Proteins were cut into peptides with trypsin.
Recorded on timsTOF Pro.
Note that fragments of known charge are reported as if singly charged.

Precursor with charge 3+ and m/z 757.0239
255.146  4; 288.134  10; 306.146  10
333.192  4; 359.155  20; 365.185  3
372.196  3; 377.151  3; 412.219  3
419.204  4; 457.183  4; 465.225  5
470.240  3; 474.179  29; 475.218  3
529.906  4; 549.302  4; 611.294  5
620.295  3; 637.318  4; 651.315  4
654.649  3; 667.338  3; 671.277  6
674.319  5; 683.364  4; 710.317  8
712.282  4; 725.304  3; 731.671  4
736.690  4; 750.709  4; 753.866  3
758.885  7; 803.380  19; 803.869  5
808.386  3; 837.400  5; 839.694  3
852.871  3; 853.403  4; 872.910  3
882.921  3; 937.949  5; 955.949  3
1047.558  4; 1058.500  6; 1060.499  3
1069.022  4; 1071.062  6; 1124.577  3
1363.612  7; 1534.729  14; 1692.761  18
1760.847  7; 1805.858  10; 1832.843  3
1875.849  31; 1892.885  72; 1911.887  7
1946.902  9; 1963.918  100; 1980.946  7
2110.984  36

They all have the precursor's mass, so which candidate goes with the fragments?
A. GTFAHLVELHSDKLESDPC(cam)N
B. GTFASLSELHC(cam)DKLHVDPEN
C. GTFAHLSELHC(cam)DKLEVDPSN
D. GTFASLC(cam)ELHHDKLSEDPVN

The answer is B, GTFASLSELHC(cam)DKLHVDPEN.

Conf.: 99%
Ion assignments:
y17 1963.918
y16 1892.885
y18 2110.984
y16-NH3 1875.849
y4 474.179
y3 359.155
y13++ 803.380
y14 1692.761
y15 1805.858
b3 306.146
b3-H2O 288.134
y17-NH3 1946.902
y6 710.317
y11 1363.612
y16-H2O++ 937.949
b19++ 1069.022
b17++ 955.949
b19-NH3++ 1060.499